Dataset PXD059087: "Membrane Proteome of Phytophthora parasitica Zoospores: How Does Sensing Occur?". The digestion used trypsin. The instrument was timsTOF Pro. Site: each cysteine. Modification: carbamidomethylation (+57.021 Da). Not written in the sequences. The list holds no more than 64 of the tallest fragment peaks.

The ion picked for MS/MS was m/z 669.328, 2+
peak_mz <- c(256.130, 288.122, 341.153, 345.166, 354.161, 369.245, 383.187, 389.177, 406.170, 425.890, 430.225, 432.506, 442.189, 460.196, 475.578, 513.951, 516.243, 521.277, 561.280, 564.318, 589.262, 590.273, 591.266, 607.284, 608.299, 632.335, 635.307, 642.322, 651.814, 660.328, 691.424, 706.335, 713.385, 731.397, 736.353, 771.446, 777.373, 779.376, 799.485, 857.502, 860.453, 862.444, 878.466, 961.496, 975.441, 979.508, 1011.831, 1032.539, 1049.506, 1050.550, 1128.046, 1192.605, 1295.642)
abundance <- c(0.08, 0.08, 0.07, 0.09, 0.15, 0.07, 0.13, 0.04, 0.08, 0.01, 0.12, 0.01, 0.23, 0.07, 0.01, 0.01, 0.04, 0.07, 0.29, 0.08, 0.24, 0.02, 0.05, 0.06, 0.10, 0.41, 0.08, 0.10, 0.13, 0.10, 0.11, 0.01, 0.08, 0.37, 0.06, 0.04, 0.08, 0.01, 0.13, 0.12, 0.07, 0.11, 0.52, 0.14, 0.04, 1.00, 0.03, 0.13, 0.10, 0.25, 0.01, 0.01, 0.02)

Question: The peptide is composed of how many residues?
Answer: Number of residues: 13.

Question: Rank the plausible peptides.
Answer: [Acetyl]-GSTATFVASETPK
Probability: 99%
Other possibilities: -

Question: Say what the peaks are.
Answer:
288.12,b3
442.19,b5-H2O
460.20,b5
561.28,y5
589.26,b6-H2O
607.28,b6
632.34,y6
660.33,precursor-H2O^2
706.34,b7
713.39,y7-H2O
731.40,y7
777.37,b8
860.45,y8-H2O
878.47,y8
961.50,y9-H2O
975.44,b10-H2O
979.51,y9
1032.54,y10-H2O
1050.55,y10

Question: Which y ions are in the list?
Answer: y5, y6, y7, y8, y9 and y10.

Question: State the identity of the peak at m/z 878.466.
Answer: You are looking at y8 at m/z 878.466, which corresponds to the last 8 residues (FVASETPK), charge 1+.

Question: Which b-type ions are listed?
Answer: b3, b5, b6, b7 and b8.

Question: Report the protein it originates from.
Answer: ABC transporter B family member 11 (L916_11492, W2IT39), residues 2 to 14 (shared; other genes: 1).